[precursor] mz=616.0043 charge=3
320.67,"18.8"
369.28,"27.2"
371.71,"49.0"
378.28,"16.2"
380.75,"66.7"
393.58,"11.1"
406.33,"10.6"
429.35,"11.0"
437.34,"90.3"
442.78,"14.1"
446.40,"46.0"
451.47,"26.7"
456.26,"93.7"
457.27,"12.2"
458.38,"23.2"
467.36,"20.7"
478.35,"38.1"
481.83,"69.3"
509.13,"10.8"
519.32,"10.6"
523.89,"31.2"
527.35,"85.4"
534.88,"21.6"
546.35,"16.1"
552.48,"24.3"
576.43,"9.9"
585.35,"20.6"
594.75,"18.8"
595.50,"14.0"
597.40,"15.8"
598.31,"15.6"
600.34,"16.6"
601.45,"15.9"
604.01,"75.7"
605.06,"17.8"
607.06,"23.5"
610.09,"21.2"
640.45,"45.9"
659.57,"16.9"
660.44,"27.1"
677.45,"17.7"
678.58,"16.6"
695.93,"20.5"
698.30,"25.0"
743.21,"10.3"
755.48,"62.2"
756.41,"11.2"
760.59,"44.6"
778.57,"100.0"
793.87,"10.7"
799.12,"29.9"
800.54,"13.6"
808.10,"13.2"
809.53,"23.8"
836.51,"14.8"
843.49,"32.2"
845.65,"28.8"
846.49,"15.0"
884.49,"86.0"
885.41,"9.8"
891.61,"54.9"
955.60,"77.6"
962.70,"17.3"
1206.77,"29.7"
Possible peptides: {"(+304.21)-TLGTTLAEDLASHGR": 0.99}
Elemental formula: C72[13C]7H133N21[15N]2O27; Share of listed intensity explained: 59%; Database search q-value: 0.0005; Source protein: Acetylhydrolase (DEJ46_24925, A0A5P2AWE6); Neutral mass: 1844.991 Da; Order not fixed by the main ion series: L2-G3
Peak assignments: [(369.28, "y3"), (378.28, "y7(2+) or a1"), (406.33, "b1"), (442.78, "y8(2+)"), (456.26, "y4"), (457.27, "y4 iso1"), (478.35, "y9(2+)"), (481.83, "b7(2+)"), (527.35, "y5"), (534.88, "y10(2+)"), (546.35, "b8(2+)"), (576.43, "b3"), (585.35, "y11(2+)"), (604.01, "b9(2+)"), (610.09, "prec-H2O(3+)"), (640.45, "y6"), (659.57, "b4-H2O"), (660.44, "b10(2+)"), (677.45, "b4"), (695.93, "b11(2+)"), (755.48, "y7"), (756.41, "y7 iso1"), (778.57, "b5"), (799.12, "b13-H2O(2+)"), (808.10, "b13(2+)"), (836.51, "b14(2+)"), (884.49, "y8"), (885.41, "y8 iso1"), (891.61, "b6"), (955.60, "y9"), (962.70, "b7"), (1206.77, "b9")]

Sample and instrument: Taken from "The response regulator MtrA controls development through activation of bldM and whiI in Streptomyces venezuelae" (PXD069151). The sample was obtained from Streptomyces venezuelae. The proteins had been digested by trypsin. MS2 spectra: CID, acquired on Orbitrap Eclipse. Fragment masses are of low resolution, good to about 0.5 m/z.